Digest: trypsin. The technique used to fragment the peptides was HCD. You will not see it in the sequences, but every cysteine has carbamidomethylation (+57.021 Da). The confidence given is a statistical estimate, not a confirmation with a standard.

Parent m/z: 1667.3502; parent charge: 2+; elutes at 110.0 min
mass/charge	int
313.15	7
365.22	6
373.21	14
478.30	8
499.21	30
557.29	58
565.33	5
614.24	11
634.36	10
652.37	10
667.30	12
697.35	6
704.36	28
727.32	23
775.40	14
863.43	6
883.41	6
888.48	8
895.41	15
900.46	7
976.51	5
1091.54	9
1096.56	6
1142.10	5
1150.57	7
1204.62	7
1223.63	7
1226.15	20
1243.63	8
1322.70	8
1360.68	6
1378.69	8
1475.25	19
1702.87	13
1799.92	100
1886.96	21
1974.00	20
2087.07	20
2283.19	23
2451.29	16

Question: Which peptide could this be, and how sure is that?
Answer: [+43.0058]-ILDPNTGEPAPVLSSPPPADVSTFLAFPSPEK, 99%

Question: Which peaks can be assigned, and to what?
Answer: 313.15: int PNT | 365.22: int PAPV | 373.21: y3 | 478.30: int PAPVL | 499.21: int PNTGE | 557.29: y5 | 565.33: int PAPVLS | 697.35: b6 | 704.36: y6 | 775.40: y7 | 883.41: b8 | 888.48: y8 | 900.46: y17(2+) | 1142.10: y22(2+) | 1223.63: y11 | 1226.15: y24(2+) | 1322.70: y12 | 1475.25: y29(2+) | 1702.87: y16 | 1799.92: y17 | 1886.96: y18 | 1974.00: y19 | 2087.07: y20 | 2283.19: y22 | 2451.29: y24

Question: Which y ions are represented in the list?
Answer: y3, y5, y6, y7, y8, y11, y12, y16, y17, y18, y19, y20, y22, y24 and y29.

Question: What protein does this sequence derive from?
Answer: Ran GTPase-activating protein 1 (RANGAP1, P46060), residues 414 to 445.